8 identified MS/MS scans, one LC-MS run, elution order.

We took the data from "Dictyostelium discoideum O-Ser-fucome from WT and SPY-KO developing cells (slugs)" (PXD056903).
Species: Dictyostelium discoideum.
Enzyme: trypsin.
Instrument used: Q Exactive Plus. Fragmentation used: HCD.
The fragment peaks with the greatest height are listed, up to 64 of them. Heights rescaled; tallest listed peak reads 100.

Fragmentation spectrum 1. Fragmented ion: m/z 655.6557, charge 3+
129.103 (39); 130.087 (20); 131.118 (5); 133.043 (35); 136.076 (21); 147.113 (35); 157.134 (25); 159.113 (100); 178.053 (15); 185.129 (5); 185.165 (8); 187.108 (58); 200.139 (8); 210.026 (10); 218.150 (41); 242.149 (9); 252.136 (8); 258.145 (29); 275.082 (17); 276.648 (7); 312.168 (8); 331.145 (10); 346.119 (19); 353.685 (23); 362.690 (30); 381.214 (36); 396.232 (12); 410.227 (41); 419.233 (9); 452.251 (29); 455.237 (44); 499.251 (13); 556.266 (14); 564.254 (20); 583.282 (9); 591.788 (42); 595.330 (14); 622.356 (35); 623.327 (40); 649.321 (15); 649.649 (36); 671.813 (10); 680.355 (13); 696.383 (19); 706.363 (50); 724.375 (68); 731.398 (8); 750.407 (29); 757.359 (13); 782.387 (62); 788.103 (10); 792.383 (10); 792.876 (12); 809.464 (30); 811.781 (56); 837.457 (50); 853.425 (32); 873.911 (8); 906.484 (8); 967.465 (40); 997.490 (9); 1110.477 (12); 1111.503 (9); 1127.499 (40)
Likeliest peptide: RGPSGPATLC(+57.02)NAC(+57.02)GLAYAK via the M+1 peak
ID confidence: very strong, 99%
Other candidates: none
Calculated mass: 1962.9404 Da
Share of listed intensity explained: 74%
Neutral mass: 1963.945 Da (M+1 peak)
Labelled peaks:
| m/z | ion |
|---|---|
| 129.103 | y(1)-18 |
| 130.087 | y(1)-17 |
| 133.043 | imm C(cam) |
| 136.076 | imm Y |
| 147.113 | y(1) |
| 157.134 | LA-28 internal |
| 185.129 | LA internal |
| 200.139 | y(2)-18 |
| 218.150 | y(2) |
| 242.149 | GLA internal |
| 275.082 | C(+57.02)N internal |
| 276.648 | b(6)^2+ |
| 312.168 | b(7)^2+ |
| 331.145 | C(+57.02)GL internal |
| 346.119 | C(+57.02)NA internal |
| 353.685 | b(8)-18^2+ |
| 362.690 | b(8)^2+ |
| 381.214 | y(3) |
| 410.227 | b(9)-18^2+ |
| 419.233 | b(9)^2+ |
| 452.251 | y(4) |
| 455.237 | b(5) |
| 499.251 | b(10)^2+ |
| 556.266 | b(11)^2+ |
| 564.254 | y(10)^2+ |
| 591.788 | b(12)^2+ |
| 595.330 | a(7) |
| 622.356 | y(6) |
| 623.327 | b(7) |
| 649.321 | p-18^3+ |
| 649.649 | p-17^3+ |
| 696.383 | a(8) |
| 706.363 | b(8)-18 |
| 724.375 | b(8) |
| 782.387 | y(7) |
| 792.383 | b(16)^2+ |
| 809.464 | a(9) |
| 837.457 | b(9) |
| 853.425 | y(8) |
| 873.911 | b(17)^2+ |
| 967.465 | y(9) |
| 997.490 | b(10) |
| 1110.477 | y(10)-17 |
| 1127.499 | y(10) |

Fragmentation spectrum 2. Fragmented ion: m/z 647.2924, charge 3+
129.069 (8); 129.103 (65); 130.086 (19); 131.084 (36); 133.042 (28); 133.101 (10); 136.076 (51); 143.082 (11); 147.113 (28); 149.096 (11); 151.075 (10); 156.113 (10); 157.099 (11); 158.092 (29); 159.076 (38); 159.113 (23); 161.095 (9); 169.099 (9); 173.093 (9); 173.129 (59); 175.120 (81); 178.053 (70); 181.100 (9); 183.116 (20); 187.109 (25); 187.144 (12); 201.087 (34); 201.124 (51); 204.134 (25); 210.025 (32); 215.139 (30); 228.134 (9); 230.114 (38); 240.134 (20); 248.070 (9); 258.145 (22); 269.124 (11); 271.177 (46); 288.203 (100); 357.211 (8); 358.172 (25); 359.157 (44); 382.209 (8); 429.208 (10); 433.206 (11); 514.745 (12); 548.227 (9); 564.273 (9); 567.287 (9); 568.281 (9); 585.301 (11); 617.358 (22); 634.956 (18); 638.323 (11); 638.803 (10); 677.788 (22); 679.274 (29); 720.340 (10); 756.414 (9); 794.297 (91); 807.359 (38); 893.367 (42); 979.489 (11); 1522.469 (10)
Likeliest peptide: ASQAAGVLC(+57.02)STVDMDNDGK via the M+1 peak
ID confidence: very strong, 99%
Other candidates: none
Calculated mass: 1937.8459 Da
Share of listed intensity explained: 34%
Neutral mass: 1938.855 Da (M+1 peak)
Labelled peaks:
| m/z | ion |
|---|---|
| 129.103 | y(1)-18 |
| 130.086 | y(1)-17 |
| 131.084 | a(2) |
| 133.042 | imm C(cam) |
| 147.113 | y(1) |
| 159.076 | b(2) |
| 187.109 | y(2)-17 |
| 204.134 | y(2) |
| 228.134 | AGV internal |
| 269.124 | b(3)-18 |
| 358.172 | b(4) |
| 429.208 | b(5) |
| 433.206 | y(4) |
| 548.227 | y(5) |
| 567.287 | b(7)-18 |
| 585.301 | b(7) |
| 677.788 | y(12)^2+ |
| 679.274 | y(6) |
| 794.297 | y(7) |
| 893.367 | y(8) |

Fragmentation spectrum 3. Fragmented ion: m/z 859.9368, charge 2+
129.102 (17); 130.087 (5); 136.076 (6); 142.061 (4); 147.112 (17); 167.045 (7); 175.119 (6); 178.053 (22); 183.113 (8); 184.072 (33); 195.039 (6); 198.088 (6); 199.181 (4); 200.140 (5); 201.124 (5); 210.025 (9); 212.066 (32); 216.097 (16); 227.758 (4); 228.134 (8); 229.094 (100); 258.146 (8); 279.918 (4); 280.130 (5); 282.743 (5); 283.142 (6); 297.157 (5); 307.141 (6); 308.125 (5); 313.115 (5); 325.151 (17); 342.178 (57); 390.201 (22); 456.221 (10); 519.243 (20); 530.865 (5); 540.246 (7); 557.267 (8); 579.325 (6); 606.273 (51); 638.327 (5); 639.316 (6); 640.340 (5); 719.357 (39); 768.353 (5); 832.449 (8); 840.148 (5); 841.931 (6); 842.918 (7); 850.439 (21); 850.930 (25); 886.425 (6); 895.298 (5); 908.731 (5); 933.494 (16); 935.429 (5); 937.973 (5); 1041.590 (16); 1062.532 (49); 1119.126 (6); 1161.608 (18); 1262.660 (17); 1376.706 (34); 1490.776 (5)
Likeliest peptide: NNLNTVETLLSENEK via the M+1 peak
ID confidence: very strong, 99%
Other candidates: none
Calculated mass: 1716.8530 Da
Share of listed intensity explained: 75%
Neutral mass: 1717.859 Da (M+1 peak)
Labelled peaks:
| m/z | ion |
|---|---|
| 129.102 | y(1)-18 |
| 130.087 | y(1)-17 |
| 147.112 | y(1) |
| 183.113 | TV-18 internal |
| 198.088 | NT-18 internal |
| 200.140 | NL-28 internal |
| 201.124 | TV internal |
| 212.066 | b(2)-17 |
| 216.097 | NT internal |
| 228.134 | NL internal |
| 229.094 | b(2) |
| 258.146 | y(2)-18 |
| 325.151 | b(3)-17 |
| 342.178 | b(3) |
| 390.201 | y(3) |
| 456.221 | b(4) |
| 519.243 | y(4) |
| 540.246 | b(5)-17 |
| 557.267 | b(5) |
| 606.273 | y(5) |
| 638.327 | b(6)-18 |
| 639.316 | b(6)-17 |
| 719.357 | y(6) |
| 768.353 | b(7)-17 |
| 832.449 | y(7) |
| 850.439 | p-18^2+ |
| 850.930 | p-17^2+ |
| 886.425 | b(8) |
| 933.494 | y(8) |
| 1062.532 | y(9) |
| 1161.608 | y(10) |
| 1262.660 | y(11) |
| 1376.706 | y(12) |

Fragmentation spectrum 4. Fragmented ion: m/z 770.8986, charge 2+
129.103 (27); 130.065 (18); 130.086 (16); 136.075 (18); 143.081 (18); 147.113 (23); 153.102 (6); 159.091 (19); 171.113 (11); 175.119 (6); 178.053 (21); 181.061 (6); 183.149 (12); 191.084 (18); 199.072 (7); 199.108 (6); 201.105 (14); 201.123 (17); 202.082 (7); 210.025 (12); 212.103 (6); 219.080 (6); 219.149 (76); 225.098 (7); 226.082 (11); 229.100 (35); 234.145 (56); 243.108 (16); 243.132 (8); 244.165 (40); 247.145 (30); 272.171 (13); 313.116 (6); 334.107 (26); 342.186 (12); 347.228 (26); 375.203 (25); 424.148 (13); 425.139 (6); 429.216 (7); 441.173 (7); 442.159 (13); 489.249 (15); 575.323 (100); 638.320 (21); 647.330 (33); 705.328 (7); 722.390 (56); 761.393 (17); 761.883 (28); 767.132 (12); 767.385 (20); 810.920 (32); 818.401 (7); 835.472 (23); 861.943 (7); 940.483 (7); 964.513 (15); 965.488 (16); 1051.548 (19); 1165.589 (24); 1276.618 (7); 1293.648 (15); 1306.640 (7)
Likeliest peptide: FVQNSEIFPMISK via the M+1 peak
ID confidence: very strong, 99%
Other candidates: none
Calculated mass: 1538.7803 Da
Share of listed intensity explained: 65%
Neutral mass: 1539.783 Da (M+1 peak)
Labelled peaks:
| m/z | ion |
|---|---|
| 129.103 | y(1)-18 |
| 130.086 | y(1)-17 |
| 147.113 | y(1) |
| 201.105 | PM-28 internal |
| 201.123 | IS internal |
| 202.082 | NS internal |
| 219.149 | a(2) |
| 229.100 | PM internal |
| 234.145 | y(2) |
| 243.108 | QN internal |
| 243.132 | EI internal |
| 247.145 | b(2) |
| 342.186 | PMI internal |
| 347.228 | y(3) |
| 375.203 | b(3) |
| 429.216 | PMIS internal |
| 489.249 | b(4) |
| 575.323 | y(5) |
| 638.320 | y(11)-18^2+ |
| 647.330 | y(11)^2+ |
| 705.328 | b(6) |
| 722.390 | y(6) |
| 761.393 | p-18^2+ |
| 761.883 | p-17^2+ |
| 818.401 | b(7) |
| 835.472 | y(7) |
| 964.513 | y(8) |
| 1051.548 | y(9) |
| 1165.589 | y(10) |
| 1276.618 | y(11)-17 |
| 1293.648 | y(11) |
| 1306.640 | b(11) |

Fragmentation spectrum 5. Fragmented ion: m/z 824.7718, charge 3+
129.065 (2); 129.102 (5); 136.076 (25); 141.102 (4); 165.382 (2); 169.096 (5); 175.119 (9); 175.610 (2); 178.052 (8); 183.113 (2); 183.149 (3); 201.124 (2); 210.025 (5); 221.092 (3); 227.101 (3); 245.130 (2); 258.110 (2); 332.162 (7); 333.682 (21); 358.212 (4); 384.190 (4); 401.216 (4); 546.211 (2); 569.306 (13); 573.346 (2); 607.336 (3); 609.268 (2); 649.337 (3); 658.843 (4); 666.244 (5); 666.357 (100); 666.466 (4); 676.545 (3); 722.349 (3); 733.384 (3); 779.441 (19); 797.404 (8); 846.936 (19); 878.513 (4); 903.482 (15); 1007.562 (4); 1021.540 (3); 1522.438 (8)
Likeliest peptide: GGYPAYLKPFLEGAEVLPPAPER via the M+1 peak
ID confidence: strong, 90%
Other candidates: none
Calculated mass: 2470.2896 Da
Share of listed intensity explained: 82%
Neutral mass: 2471.294 Da (M+1 peak)
Labelled peaks:
| m/z | ion |
|---|---|
| 129.065 | GA internal |
| 136.076 | imm Y |
| 141.102 | PA-28 internal |
| 169.096 | PA internal |
| 175.119 | y(1) |
| 221.092 | GY internal |
| 227.101 | PE internal |
| 245.130 | PF internal |
| 258.110 | EGA internal |
| 332.162 | YPA internal |
| 333.682 | y(6)^2+ |
| 358.212 | PFL internal |
| 384.190 | y(3)-17 |
| 401.216 | y(3) |
| 569.306 | y(5) |
| 609.268 | b(6) |
| 649.337 | y(6)-17 |
| 666.357 | y(6) |
| 722.349 | b(7) |
| 779.441 | y(7) |
| 797.404 | b(15)^2+ |
| 846.936 | b(16)^2+ |
| 878.513 | y(8) |
| 903.482 | b(17)^2+ |
| 1007.562 | y(9) |

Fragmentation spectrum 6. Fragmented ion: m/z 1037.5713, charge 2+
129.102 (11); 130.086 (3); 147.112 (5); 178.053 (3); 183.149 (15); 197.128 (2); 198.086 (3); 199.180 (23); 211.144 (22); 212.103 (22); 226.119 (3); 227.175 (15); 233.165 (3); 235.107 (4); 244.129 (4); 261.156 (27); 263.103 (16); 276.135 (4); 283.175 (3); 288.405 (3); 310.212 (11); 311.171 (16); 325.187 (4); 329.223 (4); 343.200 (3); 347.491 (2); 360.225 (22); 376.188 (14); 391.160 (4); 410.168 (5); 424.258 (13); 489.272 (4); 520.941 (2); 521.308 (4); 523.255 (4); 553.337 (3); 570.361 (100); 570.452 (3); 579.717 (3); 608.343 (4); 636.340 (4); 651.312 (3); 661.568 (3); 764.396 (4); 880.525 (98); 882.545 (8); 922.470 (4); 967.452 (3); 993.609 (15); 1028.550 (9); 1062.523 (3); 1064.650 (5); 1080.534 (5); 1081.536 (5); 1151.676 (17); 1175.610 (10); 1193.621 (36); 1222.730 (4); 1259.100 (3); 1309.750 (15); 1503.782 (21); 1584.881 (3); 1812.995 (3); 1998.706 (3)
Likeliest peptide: LLFDFQSASALPNVPIVNK via the M+1 peak
ID confidence: very strong, 99%
Other candidates: none
Calculated mass: 2072.1306 Da
Share of listed intensity explained: 92%
Neutral mass: 2073.128 Da (M+1 peak)
Labelled peaks:
| m/z | ion |
|---|---|
| 129.102 | y(1)-18 |
| 130.086 | y(1)-17 |
| 147.112 | y(1) |
| 183.149 | LP-28 internal |
| 197.128 | VP internal |
| 199.180 | a(2) |
| 211.144 | LP internal |
| 212.103 | PN internal |
| 227.175 | b(2) |
| 235.107 | FD-28 internal |
| 244.129 | y(2)-17 |
| 261.156 | y(2) |
| 263.103 | FD internal |
| 276.135 | FQ internal |
| 310.212 | VPI internal |
| 311.171 | PNV internal |
| 325.187 | LPN internal |
| 343.200 | y(3)-17 |
| 360.225 | y(3) |
| 376.188 | LFD internal |
| 391.160 | DFQ internal |
| 410.168 | FDF internal |
| 424.258 | LPNV internal |
| 489.272 | b(4) |
| 521.308 | PNVPI internal |
| 523.255 | LFDF internal |
| 553.337 | y(5)-17 |
| 570.361 | y(5) |
| 608.343 | a(5) |
| 636.340 | b(5) |
| 764.396 | b(6) |
| 880.525 | y(8) |
| 922.470 | b(8) |
| 993.609 | y(9) |
| 1028.550 | p-17^2+ |
| 1062.523 | b(10)-18 |
| 1064.650 | y(10) |
| 1080.534 | b(10) |
| 1081.536 | b(10) iso1 |
| 1151.676 | y(11) |
| 1175.610 | b(11)-18 |
| 1193.621 | b(11) |
| 1222.730 | y(12) |
| 1309.750 | y(13) |
| 1503.782 | b(14) |
| 1584.881 | y(15) |
| 1812.995 | b(17) |

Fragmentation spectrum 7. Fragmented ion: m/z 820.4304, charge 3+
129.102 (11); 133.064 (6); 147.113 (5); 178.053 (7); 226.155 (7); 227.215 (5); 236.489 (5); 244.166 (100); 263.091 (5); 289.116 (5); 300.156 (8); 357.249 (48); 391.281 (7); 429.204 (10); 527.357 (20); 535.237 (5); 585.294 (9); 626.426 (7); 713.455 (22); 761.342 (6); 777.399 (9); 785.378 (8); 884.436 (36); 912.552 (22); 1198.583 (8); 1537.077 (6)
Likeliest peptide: LADEGVEAVGSGISNFAQSVGIIPK via the M+1 peak
ID confidence: strong, 85%
Other candidates: LADEGVEAVGSGISN(+0.98)FAQSVGIIPK (very weak, 10%)
Calculated mass: 2457.2751 Da
Share of listed intensity explained: 82%
Neutral mass: 2458.269 Da (M+1 peak)
Labelled peaks for the first candidate:
| m/z | ion |
|---|---|
| 129.102 | y(1)-18 |
| 147.113 | y(1) |
| 226.155 | y(2)-18 |
| 244.166 | y(2) |
| 300.156 | b(3) |
| 357.249 | y(3) |
| 429.204 | b(4) |
| 527.357 | y(5) |
| 585.294 | b(6) |
| 626.426 | y(6) |
| 713.455 | y(7) |
| 785.378 | b(8) |
| 884.436 | b(9) |
| 912.552 | y(9) |
| 1198.583 | b(13) |

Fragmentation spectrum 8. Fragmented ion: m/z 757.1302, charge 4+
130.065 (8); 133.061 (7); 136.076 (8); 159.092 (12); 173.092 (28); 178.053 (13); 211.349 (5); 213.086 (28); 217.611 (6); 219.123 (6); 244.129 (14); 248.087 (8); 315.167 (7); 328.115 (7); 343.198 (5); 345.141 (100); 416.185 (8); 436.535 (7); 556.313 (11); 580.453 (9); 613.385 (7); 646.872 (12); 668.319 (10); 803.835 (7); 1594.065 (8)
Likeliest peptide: TAAVAAAPVAAVEAVEFTQQPIAEWSAPDN via the M+1 peak
ID confidence: strong, 90%
Other candidates: none
Calculated mass: 3023.4876 Da
Share of listed intensity explained: 67%
Neutral mass: 3024.492 Da (M+1 peak)
Labelled peaks:
| m/z | ion |
|---|---|
| 133.061 | y(1) |
| 159.092 | imm W |
| 173.092 | b(2) |
| 213.086 | PD internal |
| 244.129 | b(3) |
| 248.087 | y(2) |
| 328.115 | y(3)-17 |
| 343.198 | b(4) |
| 345.141 | y(3) |
| 416.185 | y(4) |
| 556.313 | b(7) |